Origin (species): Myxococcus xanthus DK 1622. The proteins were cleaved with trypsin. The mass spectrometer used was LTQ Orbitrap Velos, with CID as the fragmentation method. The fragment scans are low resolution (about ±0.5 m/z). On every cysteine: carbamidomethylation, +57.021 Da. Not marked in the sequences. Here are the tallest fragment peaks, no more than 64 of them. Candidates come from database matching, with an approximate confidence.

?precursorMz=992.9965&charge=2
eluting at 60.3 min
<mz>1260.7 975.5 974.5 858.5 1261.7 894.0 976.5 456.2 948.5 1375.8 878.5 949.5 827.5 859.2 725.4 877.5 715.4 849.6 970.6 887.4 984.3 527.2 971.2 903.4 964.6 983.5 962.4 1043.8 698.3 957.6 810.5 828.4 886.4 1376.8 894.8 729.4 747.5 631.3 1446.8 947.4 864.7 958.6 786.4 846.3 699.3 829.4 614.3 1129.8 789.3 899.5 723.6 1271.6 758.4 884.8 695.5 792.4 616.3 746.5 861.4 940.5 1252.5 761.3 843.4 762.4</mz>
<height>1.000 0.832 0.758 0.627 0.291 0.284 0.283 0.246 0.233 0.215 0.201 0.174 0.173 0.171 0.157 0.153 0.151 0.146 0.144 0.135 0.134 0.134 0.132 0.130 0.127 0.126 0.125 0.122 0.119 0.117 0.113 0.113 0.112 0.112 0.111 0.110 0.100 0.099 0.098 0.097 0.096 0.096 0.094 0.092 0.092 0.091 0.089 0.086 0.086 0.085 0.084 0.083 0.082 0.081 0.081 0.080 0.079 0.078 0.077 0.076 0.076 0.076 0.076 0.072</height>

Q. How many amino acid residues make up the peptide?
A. It contains 19 residues.

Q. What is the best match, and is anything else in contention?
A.
1) VVAPATADPYLTATCAAHR (0.99)

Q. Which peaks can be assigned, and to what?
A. 614.3 -> y5, 698.3 -> y6-NH3, 715.4 -> y6, 725.4 -> b8, 786.4 -> y7, 858.5 -> y16 2+, 887.4 -> y8, 894.0 -> y17 2+, 984.3 -> p-H2O 2+, 1252.5 -> b13-H2O, 1260.7 -> y11, 1261.7 -> y11 isotope, 1375.8 -> y12, 1376.8 -> y12 isotope, 1446.8 -> y13